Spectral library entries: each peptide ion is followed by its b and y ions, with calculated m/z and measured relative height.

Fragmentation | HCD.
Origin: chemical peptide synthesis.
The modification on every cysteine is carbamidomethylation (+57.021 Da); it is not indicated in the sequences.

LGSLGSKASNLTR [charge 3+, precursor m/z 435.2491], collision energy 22
171.113 13 b2
258.145 7 b3
276.167 2 y2
371.229 1 b4
389.251 1 y3
395.233 2 y7^2
438.749 4 y8^2
458.248 2 b10^2
467.259 58 y9^2
503.294 2 y4
523.801 20 y10^2
567.317 55 y11^2
590.326 3 y5
595.828 100 y12^2
661.363 4 y6

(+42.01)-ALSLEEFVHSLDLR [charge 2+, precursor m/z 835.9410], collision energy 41
175.119 36 y1
227.139 29 b2
288.203 100 y2
314.171 19 b3
403.230 6 y3
427.255 6 b4
516.314 6 y4
556.298 7 b5
603.346 16 y5
740.405 25 y6
839.473 13 y7
986.542 12 y8
1115.584 14 y9
1244.627 12 y10
1357.711 7 y11

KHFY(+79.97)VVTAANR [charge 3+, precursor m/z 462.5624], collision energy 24
175.119 3 y1
216.122 2 y4^2
266.161 2 b2
266.646 11 y5^2
289.162 4 y2
316.180 3 y6^2
328.633 11 b4^2
360.199 28 y3
378.167 20 b5^2
413.230 2 b3
427.702 7 b6^2
431.236 48 y4
478.225 10 b7^2
513.744 1 b8^2
532.284 100 y5
631.352 15 y6
656.259 26 b4
730.421 2 y7
755.328 68 b5
854.396 18 b6
955.444 2 b7

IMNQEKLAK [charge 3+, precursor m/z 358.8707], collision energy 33
147.113 100 y1
218.150 87 y2
245.132 5 b2
331.234 65 y3
358.719 5 y6^2
415.740 34 y7^2
459.329 47 y4
481.260 26 y8^2
588.372 78 y5
716.430 46 y6
744.371 10 b6
830.473 57 y7